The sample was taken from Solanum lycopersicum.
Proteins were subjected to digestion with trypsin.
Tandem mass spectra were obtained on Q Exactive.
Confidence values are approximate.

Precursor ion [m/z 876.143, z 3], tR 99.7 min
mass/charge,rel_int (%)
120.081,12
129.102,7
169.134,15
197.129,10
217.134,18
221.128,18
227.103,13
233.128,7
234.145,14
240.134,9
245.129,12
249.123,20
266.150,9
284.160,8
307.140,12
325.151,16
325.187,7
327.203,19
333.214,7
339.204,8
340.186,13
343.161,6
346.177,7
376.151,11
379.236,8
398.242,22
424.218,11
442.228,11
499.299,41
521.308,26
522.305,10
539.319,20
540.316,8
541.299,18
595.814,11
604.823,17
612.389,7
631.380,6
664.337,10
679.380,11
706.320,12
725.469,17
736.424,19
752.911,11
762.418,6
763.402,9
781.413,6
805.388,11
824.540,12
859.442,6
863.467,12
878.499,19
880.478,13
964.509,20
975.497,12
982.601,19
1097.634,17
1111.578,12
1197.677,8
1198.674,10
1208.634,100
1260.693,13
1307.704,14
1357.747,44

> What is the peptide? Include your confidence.
AAPVSLPEIPGSTVVPFTTMQVAVSK
How sure: high

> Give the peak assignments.
120.081 = Imm-F; 129.102 = y1-H2O; 234.145 = y2; 240.134 = b3; 266.150 = internal PVS-H2O; 284.160 = internal PVS; 333.214 = y3; 339.204 = b4; 340.186 = internal LPE; 343.161 = internal PGST; 346.177 = internal PFT; 398.242 = internal QVAV; 442.228 = internal PGSTV; 521.308 = b6-H2O; 539.319 = b6; 541.299 = internal PGSTVV; 595.814 = y11-H2O^2; 604.823 = y11^2; 631.380 = y6; 706.320 = internal PFTTMQ; 762.418 = y7; 863.467 = y8; 878.499 = b9; 964.509 = y9; 1111.578 = y10; 1208.634 = y11; 1307.704 = y12

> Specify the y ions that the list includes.
y2, y3, y6, y7, y8, y9, y10, y11 and y12.

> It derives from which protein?
Dihydrolipoamide acetyltransferase component of pyruvate dehydrogenase complex (LOC101257857, A0A3Q7GDJ7), residues 227 to 252.

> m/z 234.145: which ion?
That's y2 at m/z 234.145, in other words the last 2 residues (SK), charge 1+.

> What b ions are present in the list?
b3, b4, b6 and b9.